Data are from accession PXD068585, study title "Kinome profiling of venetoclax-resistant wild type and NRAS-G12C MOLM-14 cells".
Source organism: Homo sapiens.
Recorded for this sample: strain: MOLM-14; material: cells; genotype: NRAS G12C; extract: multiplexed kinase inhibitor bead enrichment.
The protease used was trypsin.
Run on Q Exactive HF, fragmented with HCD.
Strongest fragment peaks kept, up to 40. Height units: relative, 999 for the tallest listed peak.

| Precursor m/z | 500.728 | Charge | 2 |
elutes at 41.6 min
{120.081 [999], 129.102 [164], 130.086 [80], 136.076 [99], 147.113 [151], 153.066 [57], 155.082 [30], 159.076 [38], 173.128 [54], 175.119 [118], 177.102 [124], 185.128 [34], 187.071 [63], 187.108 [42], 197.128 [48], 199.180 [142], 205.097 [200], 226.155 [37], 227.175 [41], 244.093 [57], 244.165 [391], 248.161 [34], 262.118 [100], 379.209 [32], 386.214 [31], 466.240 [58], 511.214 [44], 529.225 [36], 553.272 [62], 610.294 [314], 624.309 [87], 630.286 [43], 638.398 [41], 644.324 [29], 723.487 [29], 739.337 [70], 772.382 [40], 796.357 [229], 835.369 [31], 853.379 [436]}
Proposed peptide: FGGEGSSGFR (confidence 99%)
Modified residues: none; Chemical formula: C43H61N13O15; Monoisotopic mass: 999.4410 Da; Share of listed intensity explained: 62%; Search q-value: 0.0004; Protein match: Tyrosine-protein kinase Tec (TEC, P42680); Residues: 289-298; Taxon: Homo sapiens; Measured neutral mass: 999.441 Da; Stretches of unproven order: G8-F9
Ion assignments: 120.081: imm(F), 853.379: y_9, 610.294: y_6, 796.357: y_8, 205.097: b_2, 177.102: a_2, 175.119: y_1, 262.118: b_3, 739.337: y_7, 187.071: internal GE, 553.272: y_5, 466.240: y_4, 244.093: internal GGE, 159.076: internal GE-CO, 379.209: y_3, 835.369: y_9-H2O